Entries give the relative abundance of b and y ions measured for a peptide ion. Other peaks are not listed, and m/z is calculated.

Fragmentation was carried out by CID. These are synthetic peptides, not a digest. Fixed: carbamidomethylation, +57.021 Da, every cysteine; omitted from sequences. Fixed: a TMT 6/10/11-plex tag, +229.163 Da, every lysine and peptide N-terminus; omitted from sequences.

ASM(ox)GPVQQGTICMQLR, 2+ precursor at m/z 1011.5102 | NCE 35
707.333	20	y5
978.486	100	y8
1106.545	20	y9
1234.603	20	y10
1487.746	40	y13

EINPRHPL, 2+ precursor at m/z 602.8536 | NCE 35
229.155	22	y2
359.213	36	b1
366.214	20	y3
367.209	2	y6(2+)
420.250	61	b5(2+)
472.297	44	b2
488.780	100	b6(2+)
522.315	11	y4
537.306	95	b7(2+)
586.340	79	b3
619.367	31	y5
683.393	4	b4
733.410	21	y6
839.494	49	b5
846.494	32	y7
976.553	19	b6

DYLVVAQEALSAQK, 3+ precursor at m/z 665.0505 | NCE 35
376.276	56	y1
388.247	3	y5(2+)
488.287	2	y7(2+)
504.334	100	y2
508.260	3	b2
552.317	5	y8(2+)
575.371	47	y3
587.835	2	y9(2+)
621.345	6	b3
637.369	9	y10(2+)
720.413	11	b4
775.488	9	y5
819.481	18	b5
846.525	3	y6
890.518	11	b6
1018.577	3	b7
1147.620	2	b8
1174.663	3	y9
1218.657	5	b9

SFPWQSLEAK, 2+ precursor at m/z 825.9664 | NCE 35
317.202	15	b1
376.276	12	y1
447.313	28	y2
464.271	33	b2
561.323	1	b3
576.355	15	y3
594.335	2	y8(2+)
667.869	10	y9(2+)
689.440	12	y4
747.403	13	b4
776.472	31	y5
875.461	19	b5
904.530	12	y6
962.493	8	b6
1075.577	9	b7
1090.609	11	y7
1187.662	100	y8
1204.620	28	b8
1275.657	13	b9
1334.731	15	y9

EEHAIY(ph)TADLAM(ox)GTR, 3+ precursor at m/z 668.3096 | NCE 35
276.167	2	y2
313.161	71	b3(2+)
332.676	1	y6(2+)
333.188	14	y3
348.679	93	b4(2+)
359.213	12	b1
405.221	52	b5(2+)
476.232	1	y9(2+)
480.223	20	y4
488.255	31	b2
526.736	100	b6(2+)
551.261	51	y5
577.260	35	b7(2+)
597.747	11	y10(2+)
612.779	15	b8(2+)
625.314	66	b3
654.289	14	y11(2+)
670.292	31	b9(2+)
689.807	6	y12(2+)
696.351	65	b4
726.834	36	b10(2+)
758.337	5	y13(2+)
762.353	29	b11(2+)
779.372	70	y7
809.435	28	b5
822.858	2	y14(2+)
835.870	18	b12(2+)
850.409	41	y8
864.381	3	b13(2+)
914.905	5	b14(2+)
951.456	47	y9
1052.465	3	b6
1194.486	42	y10
1307.570	4	y11
1339.577	1	b9

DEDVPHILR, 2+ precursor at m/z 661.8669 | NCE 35
288.203	1	y2
345.197	9	b1
401.287	2	y3
461.727	20	b6(2+)
474.240	7	b2
489.772	1	y8(2+)
518.269	9	b7(2+)
538.346	2	y4
574.811	5	b8(2+)
589.267	100	b3
635.399	19	y5
688.335	17	b4
734.467	83	y6
785.388	2	b5
849.494	6	y7
922.447	5	b6
978.537	8	y8
1035.531	4	b7
1148.615	16	b8